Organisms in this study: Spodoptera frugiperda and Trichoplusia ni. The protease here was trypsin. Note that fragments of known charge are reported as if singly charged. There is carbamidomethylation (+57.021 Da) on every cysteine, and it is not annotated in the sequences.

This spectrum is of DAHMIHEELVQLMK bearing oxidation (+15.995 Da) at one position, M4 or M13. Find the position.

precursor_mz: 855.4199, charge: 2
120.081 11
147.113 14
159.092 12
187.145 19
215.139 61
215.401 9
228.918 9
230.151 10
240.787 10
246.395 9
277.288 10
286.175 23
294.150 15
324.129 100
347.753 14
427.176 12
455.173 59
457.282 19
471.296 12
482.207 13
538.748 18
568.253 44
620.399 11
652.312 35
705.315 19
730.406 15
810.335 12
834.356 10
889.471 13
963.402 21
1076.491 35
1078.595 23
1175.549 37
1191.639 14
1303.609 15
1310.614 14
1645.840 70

b4 at 455.173, b5 at 568.253 and b10 at 1175.549 will fit M13 but will not fit M4. The site of modification is M13; the peptide is DAHMIHEELVQLM[+15.9949]K.

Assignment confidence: almost certain
Labelled peaks: 147.113 y1; 230.151 y2-CH4SO; 294.150 y2; 324.129 b3; 427.176 a4; 455.173 b4; 471.296 y4-CH4SO; 482.207 b8²⁺; 538.748 b9²⁺; 568.253 b5; 652.312 b11²⁺; 705.315 b6; 730.406 y6-NH3; 834.356 b7; 963.402 b8; 1076.491 b9; 1078.595 y9-CH4SO; 1175.549 b10; 1303.609 b11